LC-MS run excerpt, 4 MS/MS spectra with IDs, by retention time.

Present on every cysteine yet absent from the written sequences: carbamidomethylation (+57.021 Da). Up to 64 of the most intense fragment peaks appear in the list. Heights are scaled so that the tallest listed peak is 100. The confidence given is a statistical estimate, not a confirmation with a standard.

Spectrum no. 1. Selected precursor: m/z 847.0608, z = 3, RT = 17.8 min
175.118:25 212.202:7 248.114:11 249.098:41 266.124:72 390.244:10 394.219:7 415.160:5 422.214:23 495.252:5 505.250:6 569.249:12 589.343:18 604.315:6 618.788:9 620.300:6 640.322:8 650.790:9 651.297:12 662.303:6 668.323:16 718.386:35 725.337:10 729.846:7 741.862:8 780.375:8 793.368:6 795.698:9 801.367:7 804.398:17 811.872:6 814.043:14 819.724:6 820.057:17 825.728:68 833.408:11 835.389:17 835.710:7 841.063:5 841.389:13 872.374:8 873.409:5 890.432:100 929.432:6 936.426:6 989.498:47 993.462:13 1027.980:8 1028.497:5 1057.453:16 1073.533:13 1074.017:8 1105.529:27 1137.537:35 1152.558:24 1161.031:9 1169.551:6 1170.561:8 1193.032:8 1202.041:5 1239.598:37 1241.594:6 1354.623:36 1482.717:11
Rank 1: HQGVM[+15.9949]VGM[+15.9949]GQKDSYVGDEAQSKR
Probability: 99%
Monoisotopic mass: 2538.1591 Da
Residues the ladder does not order: G3-V4, G9-Q10, A19-Q20, S21-K22
Fragment assignments: 175.12 is y1; 248.11 is b2-H2O; 249.10 is b2-NH3; 266.12 is b2; 390.24 is y3; 394.22 is a4; 422.21 is b4; 495.25 is y9²⁺; 505.25 is b5-CH4SO; 569.25 is b5; 589.34 is y5; 604.32 is b6-CH4SO; 620.30 is y11²⁺; 640.32 is a6; 650.79 is b12²⁺; 651.30 is b6-NH3; 668.32 is b6; 718.39 is y6; 725.34 is b7; 741.86 is y13²⁺; 801.37 is y22³⁺; 825.73 is p-CH4SO³⁺; 833.41 is y7; 841.06 is p-H2O³⁺; 841.39 is p-NH3³⁺; 872.37 is b8; 873.41 is y8-NH3; 890.43 is y8; 936.43 is y17²⁺; 989.50 is y9; 993.46 is b10-CH4SO; 1057.45 is b10; 1105.53 is y21-CH4SO²⁺; 1137.54 is y21²⁺; 1152.56 is y10; 1193.03 is y22-NH3²⁺; 1239.60 is y11; 1354.62 is y12; 1482.72 is y13

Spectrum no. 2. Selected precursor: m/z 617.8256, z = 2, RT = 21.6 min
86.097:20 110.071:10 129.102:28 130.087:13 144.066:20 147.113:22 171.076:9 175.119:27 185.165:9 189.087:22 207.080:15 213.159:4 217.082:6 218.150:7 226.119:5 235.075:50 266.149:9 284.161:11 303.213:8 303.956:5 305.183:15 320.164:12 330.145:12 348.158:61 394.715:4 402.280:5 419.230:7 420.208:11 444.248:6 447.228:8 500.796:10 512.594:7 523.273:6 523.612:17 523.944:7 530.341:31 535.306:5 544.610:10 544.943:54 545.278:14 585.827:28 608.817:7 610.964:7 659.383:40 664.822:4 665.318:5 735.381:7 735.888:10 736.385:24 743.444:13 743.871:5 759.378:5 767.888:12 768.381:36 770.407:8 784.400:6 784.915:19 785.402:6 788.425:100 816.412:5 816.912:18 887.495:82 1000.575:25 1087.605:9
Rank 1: M[+15.9949]SLVEEGAVKR
Probability: 99%
Monoisotopic mass: 1233.6387 Da
Residues the ladder does not order: G7-A8
Fragment assignments: 86.10 is imm L/I; 171.08 is b2-CH4SO; 175.12 is y1; 185.17 is internal LV-CO; 207.08 is a2; 213.16 is internal LV; 235.08 is b2; 284.16 is b3-CH4SO; 303.21 is y2; 320.16 is a3; 330.15 is b3-H2O; 348.16 is b3; 394.72 is y7²⁺; 402.28 is y3; 419.23 is a4; 444.25 is y8²⁺; 447.23 is b4; 500.80 is y9²⁺; 530.34 is y5; 535.31 is y10-H2O²⁺; 585.83 is p-CH4SO²⁺; 608.82 is p-H2O²⁺; 659.38 is y6; 770.41 is y7-H2O; 788.43 is y7; 887.50 is y8; 1000.58 is y9; 1087.61 is y10

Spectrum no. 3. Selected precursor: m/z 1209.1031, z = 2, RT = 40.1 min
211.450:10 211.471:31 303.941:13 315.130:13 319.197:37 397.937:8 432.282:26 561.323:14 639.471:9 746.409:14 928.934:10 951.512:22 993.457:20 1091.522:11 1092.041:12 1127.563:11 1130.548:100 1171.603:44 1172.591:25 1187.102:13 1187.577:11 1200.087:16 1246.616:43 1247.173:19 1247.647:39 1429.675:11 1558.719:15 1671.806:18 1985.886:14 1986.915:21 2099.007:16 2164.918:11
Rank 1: IKEVTERAEDEEEINAELTAK
Probability: 90%
Monoisotopic mass: 2416.1969 Da
Residues the ladder does not order: I1-D10, N15-A16, T19-K21
Fragment assignments: 315.13 is internal NAE; 319.20 is y3; 432.28 is y4; 561.32 is y5; 746.41 is y7; 928.93 is b16²⁺; 993.46 is b17²⁺; 1091.52 is b19-H2O²⁺; 1171.60 is b10; 1200.09 is p-H2O²⁺; 1246.62 is y11; 1429.68 is b12; 1558.72 is b13; 1671.81 is b14; 2099.01 is b18

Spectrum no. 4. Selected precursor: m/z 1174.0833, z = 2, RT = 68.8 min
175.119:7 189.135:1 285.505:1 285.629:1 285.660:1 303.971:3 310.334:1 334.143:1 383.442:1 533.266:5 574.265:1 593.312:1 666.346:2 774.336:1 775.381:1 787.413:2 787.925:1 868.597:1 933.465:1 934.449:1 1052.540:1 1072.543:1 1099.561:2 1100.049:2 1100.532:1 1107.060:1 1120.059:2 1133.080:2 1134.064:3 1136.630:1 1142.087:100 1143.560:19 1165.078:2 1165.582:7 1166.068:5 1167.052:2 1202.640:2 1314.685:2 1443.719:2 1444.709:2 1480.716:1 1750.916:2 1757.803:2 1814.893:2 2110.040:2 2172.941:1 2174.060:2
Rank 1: ANLM[+15.9949]QAEIEELRASLEQTER
Probability: 90%
Monoisotopic mass: 2346.1485 Da
Source protein: Myosin-4 (Myh4, Q5SX39)
Residues the ladder does not order: A1-Q5, A6-E7, I8-E9, L11-R12, A13-S14, L15-E16, Q17-E19
Fragment assignments: 175.12 is y1; 533.27 is y4; 574.27 is b5; 593.31 is y10-NH3²⁺; 666.35 is y11²⁺; 774.34 is b7; 775.38 is y6; 787.41 is y13²⁺; 933.47 is y8; 1072.54 is y9-NH3; 1165.08 is p-H2O²⁺; 1165.58 is p-NH3²⁺; 1202.64 is y10; 1314.69 is y11-NH3; 1443.72 is y12-NH3; 1814.89 is b16

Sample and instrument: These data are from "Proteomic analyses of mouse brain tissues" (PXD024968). The sample was prepared from Mus musculus. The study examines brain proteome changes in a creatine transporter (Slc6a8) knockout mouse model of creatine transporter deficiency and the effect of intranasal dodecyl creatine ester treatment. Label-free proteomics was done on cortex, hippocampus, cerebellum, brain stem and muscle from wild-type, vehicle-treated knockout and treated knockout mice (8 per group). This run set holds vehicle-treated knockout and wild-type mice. Digestion protease: trypsin. Fragmentation by HCD; spectra measured on Q Exactive HF.